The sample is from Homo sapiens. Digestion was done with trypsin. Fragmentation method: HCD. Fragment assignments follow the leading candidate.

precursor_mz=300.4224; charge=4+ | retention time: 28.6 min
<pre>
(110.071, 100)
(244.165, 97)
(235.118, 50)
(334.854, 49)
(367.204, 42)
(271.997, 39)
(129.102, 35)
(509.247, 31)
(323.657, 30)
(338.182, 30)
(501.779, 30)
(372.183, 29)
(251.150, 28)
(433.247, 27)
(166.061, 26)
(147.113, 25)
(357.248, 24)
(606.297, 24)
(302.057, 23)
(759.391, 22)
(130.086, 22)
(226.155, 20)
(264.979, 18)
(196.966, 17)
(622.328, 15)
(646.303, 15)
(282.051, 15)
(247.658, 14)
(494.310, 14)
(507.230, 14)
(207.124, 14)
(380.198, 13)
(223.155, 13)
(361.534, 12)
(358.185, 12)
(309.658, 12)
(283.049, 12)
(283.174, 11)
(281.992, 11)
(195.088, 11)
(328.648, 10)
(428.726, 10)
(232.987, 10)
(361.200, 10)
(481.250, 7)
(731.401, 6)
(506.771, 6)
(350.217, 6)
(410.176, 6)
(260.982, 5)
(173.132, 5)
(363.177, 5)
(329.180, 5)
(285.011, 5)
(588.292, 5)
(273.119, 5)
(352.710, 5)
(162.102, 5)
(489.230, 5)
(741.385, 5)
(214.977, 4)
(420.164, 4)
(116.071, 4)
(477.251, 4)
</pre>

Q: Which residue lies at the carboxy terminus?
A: It is lysine (K).

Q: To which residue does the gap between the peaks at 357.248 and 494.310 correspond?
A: gap=137.062; residue=histidine (H); residue mass=137.059

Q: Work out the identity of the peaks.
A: y1 +K = 147.113, y2 +P = 244.165, y3 +L = 357.248, y4 +H = 494.310, y4^2 = 247.658, y8^2 = 433.247, y9^2 +H = 501.779, y9^3 = 334.854, y10^3 +P = 367.204, b6 = 606.297, y1-H2O = 129.102, y1-NH3 = 130.086, y2-H2O = 226.155, y6-NH3^2 = 352.710, b6-H2O = 588.292, int(HG) = 195.088, int(PH-CO) = 207.124, int(HL-CO) = 223.155, int(PH) = 235.118, int(HL) = 251.150, int(GSQ) = 273.119, int(VHL) = 350.217, int(HGSQ) = 410.176, int(PHGSQ) = 507.230, imm(H) = 110.071

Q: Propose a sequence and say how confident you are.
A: VPHGSQVHLPK
Probability correct: 99%

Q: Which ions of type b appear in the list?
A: b6.

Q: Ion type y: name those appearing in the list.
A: y1, y2, y3, y4, y8, y9 and y10.

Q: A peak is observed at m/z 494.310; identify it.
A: Peak at m/z 494.310, assigned y4: the last 4 residues (HLPK), charge 1+.

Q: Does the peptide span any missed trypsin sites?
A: None.